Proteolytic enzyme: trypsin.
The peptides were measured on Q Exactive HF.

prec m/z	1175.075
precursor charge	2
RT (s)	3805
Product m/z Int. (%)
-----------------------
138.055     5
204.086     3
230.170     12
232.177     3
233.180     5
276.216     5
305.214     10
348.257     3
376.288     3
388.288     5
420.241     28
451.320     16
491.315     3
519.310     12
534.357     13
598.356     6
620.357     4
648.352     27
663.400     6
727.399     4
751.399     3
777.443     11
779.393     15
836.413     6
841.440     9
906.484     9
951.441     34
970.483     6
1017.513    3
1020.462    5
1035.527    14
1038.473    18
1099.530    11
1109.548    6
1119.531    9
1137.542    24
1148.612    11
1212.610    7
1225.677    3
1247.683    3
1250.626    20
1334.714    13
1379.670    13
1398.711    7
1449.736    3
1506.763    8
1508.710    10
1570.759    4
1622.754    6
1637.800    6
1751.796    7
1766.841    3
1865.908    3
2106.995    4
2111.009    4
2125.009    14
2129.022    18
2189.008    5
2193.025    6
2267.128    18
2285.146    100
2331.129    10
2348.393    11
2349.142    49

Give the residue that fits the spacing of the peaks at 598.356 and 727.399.
They sit 129.043 apart, and that matches glutamate (E) (residue mass 129.043).

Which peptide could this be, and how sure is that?
(tmtpro)-DVEMGN(deam)SVIEENEM(ox)K(tmtpro)
How sure: 99%

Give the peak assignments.
2349.14: p | 951.44: b6 | 420.24: b1 | 648.35: b3 | 1137.54: b8 | 1250.63: b9 | 1038.47: b7 | 451.32: y1 | 779.39: b4 | 1035.53: y6-CH4SO | 1379.67: b10 | 1334.71: y9-CH4SO | 534.36: y2-CH4SO | 519.31: b2 | 1148.61: y7-CH4SO | 777.44: y4-CH4SO | 1099.53: y6 | 305.21: tag ion | 1508.71: b11 | 1119.53: b8-H2O | 906.48: y5-CH4SO | 841.44: y4 | 1506.76: y11-CH4SO | 1751.80: b13 | 1212.61: y7 | 1398.71: y9 | 1109.55: a8 | 598.36: y2 | 836.41: b5 | 663.40: y3-CH4SO | 1637.80: y12-CH4SO | 970.48: y5 | 1622.75: b12 | 1020.46: b7-H2O | 727.40: y3 | 620.36: a3 | 1570.76: y11 | 751.40: a4 | 1865.91: y14-CH4SO | 491.32: a2 | 1247.68: y8-CH4SO | 1766.84: y13-CH4SO | 1449.74: y10-CH4SO

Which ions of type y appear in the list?
y1, y2, y3, y4, y5, y6, y7, y9 and y11.

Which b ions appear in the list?
b1, b2, b3, b4, b5, b6, b7, b8, b9, b10, b11, b12 and b13.

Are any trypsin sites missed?
None present.